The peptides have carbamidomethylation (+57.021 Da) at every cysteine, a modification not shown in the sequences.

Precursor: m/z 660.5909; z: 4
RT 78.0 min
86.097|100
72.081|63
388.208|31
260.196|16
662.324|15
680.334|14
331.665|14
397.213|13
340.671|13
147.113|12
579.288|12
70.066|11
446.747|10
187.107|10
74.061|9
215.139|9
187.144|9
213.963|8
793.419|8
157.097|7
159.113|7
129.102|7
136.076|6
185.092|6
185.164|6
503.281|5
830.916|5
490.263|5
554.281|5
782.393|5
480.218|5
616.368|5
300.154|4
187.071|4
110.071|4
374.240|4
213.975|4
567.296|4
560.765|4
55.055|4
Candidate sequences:
#1 HSTPGVTLVSPPPHHDIYSIEDLK - 90%
Mods: none; Elemental formula: C119H183N31O37; Share of listed intensity explained: 89%; Bonds covered: 9 of 23; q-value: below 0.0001; From protein: Glutamate synthase [NADH] (CNAG_04862, J9VXJ9); Protein's organism: Cryptococcus neoformans; Neutral mass: 2638.334 Da; Order not fixed by the main ion series: H1-G5, P12-D22
Peak identities: immonium P 70.066; immonium V 72.081; y1^2 74.061; immonium L/I 86.097; immonium H 110.071; y1-H2O 129.102; immonium Y 136.076; y1 147.113; internal GV 157.097; internal VS-CO 159.113; internal SP 185.092; internal VS 187.107; internal TL-CO 187.144; internal TL 215.139; y2 260.196; b7-H2O^2 331.665; b7^2 340.671; b8-H2O^2 388.208; b8^2 397.213; b9^2 446.747; b5 480.218; b10^2 490.263; y14^3 554.281; b6 579.288; b7-H2O 662.324; b7 680.334; y13^2 782.393; b8 793.419; y14^2 830.916

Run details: The sample was obtained from Cryptococcus neoformans VNI. Proteins were cut into peptides with trypsin. Spectra from Q Exactive HF.